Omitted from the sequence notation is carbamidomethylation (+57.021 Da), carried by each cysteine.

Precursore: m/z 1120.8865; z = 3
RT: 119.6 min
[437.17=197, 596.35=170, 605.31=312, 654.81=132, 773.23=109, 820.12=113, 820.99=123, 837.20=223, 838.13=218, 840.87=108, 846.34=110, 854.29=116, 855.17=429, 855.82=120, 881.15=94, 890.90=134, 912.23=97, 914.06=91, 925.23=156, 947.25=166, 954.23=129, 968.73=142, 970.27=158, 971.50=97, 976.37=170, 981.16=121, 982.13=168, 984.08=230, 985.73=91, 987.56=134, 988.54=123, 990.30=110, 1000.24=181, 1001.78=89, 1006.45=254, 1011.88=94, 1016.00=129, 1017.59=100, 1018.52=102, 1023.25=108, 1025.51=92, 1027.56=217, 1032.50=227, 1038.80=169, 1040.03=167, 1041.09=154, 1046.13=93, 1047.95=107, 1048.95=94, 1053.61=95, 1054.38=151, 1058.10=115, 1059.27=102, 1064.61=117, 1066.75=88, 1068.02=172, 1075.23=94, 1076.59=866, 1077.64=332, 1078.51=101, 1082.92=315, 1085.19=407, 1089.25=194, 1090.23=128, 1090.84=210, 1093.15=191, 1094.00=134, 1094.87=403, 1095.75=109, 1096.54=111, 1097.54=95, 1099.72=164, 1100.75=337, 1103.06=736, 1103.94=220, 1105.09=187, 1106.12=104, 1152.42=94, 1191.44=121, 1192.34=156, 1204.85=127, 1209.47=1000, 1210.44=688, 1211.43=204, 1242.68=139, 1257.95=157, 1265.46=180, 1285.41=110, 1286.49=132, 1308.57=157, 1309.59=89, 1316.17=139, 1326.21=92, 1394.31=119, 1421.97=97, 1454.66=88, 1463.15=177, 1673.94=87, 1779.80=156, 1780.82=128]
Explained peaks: 437.17 y4 | 605.31 y12(2+) | 984.08 y19(2+) | 1076.59 b19(2+) | 1209.47 y12 | 1210.44 y12+i | 1265.46 b11 | 1308.57 y13 | 1309.59 y13+i | 1779.80 b16 | 1780.82 b16+i
Interpretation: APDVFYAFQLLENTGICIVPGTGFGQKPGTY (0.90)
PTMs: only the fixed ones
Explained intensity: 22%
Bonds covered: 6 of 30
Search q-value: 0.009
Measured neutral mass: 3359.638 Da
Stretches of unproven order: A1-L11, N13-I16, C17-I18, P20-K27, P28-Y31

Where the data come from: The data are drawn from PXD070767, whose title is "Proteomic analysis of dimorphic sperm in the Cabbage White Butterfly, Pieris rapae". Organism(s): Pieris rapae rapae. Experimental condition: health: wild-caught adult male. Digestion was done with trypsin. Note that the data were acquired on Orbitrap Fusion Lumos with CID fragmentation. Fragment masses are of low resolution, good to about 0.5 m/z.